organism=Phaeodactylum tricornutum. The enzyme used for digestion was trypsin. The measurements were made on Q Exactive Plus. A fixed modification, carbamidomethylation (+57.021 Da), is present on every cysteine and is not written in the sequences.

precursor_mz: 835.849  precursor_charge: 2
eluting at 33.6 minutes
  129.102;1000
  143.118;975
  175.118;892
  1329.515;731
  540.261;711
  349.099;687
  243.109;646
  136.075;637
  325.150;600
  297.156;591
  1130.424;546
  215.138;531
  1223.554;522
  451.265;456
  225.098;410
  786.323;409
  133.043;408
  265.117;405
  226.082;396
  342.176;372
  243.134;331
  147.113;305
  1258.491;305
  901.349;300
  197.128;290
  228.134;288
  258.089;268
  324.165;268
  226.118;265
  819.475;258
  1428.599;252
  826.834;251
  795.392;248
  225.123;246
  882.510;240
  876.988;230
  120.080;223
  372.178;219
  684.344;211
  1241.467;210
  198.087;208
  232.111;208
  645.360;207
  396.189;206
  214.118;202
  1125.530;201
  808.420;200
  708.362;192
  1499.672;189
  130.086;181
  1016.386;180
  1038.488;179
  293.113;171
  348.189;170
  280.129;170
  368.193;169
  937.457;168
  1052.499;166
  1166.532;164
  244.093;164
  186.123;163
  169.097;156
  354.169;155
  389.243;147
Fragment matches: {"imm(Y)": 136.075, "y1": 175.118, "b2-H2O": 225.098, "b2-NH3": 226.082, "b2": 243.109, "b3-H2O": 324.165, "b3-NH3": 325.150, "b3": 342.176, "b4-NH3": 396.189, "y4": 540.261, "y6": 786.323, "parent-H2O 2+": 826.834, "y7": 901.349, "y8": 1016.386, "y9": 1130.424, "y10-NH3": 1241.467, "y10": 1258.491, "y11": 1329.515, "y12": 1428.599}
Best candidate: QNVAQNDDMDYMAR
Confidence: 0.99
Formula: C66H103N21O26S2 | Calculated mass: 1669.6825 Da | Share of listed intensity explained: 39% | Bond coverage: 9 of 13 | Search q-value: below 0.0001 | Observed mass: 1669.683 Da | Order not fixed by the main ion series: Q1-N2, M9-D10, Y11-A13